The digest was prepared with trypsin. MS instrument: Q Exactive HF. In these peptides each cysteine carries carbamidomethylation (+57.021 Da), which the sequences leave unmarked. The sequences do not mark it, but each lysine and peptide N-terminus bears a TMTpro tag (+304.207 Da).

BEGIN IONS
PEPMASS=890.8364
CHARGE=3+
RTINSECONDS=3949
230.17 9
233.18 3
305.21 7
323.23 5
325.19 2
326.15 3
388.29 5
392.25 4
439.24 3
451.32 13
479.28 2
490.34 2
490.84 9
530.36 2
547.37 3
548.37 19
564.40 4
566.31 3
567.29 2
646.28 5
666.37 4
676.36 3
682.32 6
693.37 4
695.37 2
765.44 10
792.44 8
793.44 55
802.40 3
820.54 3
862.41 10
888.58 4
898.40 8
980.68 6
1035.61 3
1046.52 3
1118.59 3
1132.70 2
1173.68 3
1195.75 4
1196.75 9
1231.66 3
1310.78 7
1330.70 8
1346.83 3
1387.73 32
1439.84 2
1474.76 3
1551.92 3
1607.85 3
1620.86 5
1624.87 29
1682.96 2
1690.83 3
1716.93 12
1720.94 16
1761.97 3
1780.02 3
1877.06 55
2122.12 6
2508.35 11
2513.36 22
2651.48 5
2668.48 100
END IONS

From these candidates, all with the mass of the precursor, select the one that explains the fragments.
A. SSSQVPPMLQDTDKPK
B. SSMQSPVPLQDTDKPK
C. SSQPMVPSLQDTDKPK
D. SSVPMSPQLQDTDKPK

Candidate A: SSSQVPPMLQDTDKPK. How many b and y ions does each candidate match? 14 for A, 12 for B, 12 for C and 12 for D.

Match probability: 99%
Fragment ions: y1 451.32 | y2 548.37 | y3 980.68 | y3²⁺ 490.84 | y5 1196.75 | y7 1439.84 | b1 392.25 | b2 479.28 | b3 566.31 | b5 793.44 | b8 1118.59 | b9 1231.66 | b11 1474.76 | b13 1690.83 | y2-H2O 530.36 | b4-H2O 676.36 | a5 765.44 | internal QVP 325.19 | internal PPM 326.15 | internal PPML 439.24 | internal PPMLQ 567.29 | internal PPMLQD 682.32 | whole tag 305.21